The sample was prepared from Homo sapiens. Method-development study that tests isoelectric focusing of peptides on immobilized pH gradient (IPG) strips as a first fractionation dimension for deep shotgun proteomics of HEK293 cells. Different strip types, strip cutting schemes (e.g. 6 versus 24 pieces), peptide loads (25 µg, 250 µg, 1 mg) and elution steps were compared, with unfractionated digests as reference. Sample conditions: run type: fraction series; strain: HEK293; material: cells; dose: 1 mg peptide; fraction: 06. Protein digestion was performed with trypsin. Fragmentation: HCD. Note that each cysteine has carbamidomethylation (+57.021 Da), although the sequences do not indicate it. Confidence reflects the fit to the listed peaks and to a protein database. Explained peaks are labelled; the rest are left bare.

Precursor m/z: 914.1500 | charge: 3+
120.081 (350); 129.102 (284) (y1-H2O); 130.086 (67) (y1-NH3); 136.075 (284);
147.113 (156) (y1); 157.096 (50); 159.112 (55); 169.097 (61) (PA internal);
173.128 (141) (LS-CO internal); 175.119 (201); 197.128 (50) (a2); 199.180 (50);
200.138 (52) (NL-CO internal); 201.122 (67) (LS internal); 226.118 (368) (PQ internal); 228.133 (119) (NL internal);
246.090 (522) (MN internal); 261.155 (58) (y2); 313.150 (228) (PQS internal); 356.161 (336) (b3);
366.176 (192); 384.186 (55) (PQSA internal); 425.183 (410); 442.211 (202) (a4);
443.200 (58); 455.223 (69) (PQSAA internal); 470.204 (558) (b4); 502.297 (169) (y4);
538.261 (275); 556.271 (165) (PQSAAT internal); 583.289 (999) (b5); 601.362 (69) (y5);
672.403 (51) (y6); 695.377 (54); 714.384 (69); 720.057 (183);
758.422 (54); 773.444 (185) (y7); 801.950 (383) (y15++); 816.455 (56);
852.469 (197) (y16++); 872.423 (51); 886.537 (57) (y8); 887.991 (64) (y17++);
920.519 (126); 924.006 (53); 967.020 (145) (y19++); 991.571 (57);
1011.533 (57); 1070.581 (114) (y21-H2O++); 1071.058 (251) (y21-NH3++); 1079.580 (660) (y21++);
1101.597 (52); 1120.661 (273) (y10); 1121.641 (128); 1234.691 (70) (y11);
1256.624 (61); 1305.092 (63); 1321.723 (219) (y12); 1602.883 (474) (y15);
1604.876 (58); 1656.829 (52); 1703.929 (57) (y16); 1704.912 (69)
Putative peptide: [Gln->pyro-Glu]-QLMNLPQSAATPALSNPHLTAVLQNK 99%
Calculated monoisotopic mass: 2739.4378 Da
Explained intensity: 72%
Source protein: Protein PAT1 homolog 1 (PATL1, Q86TB9)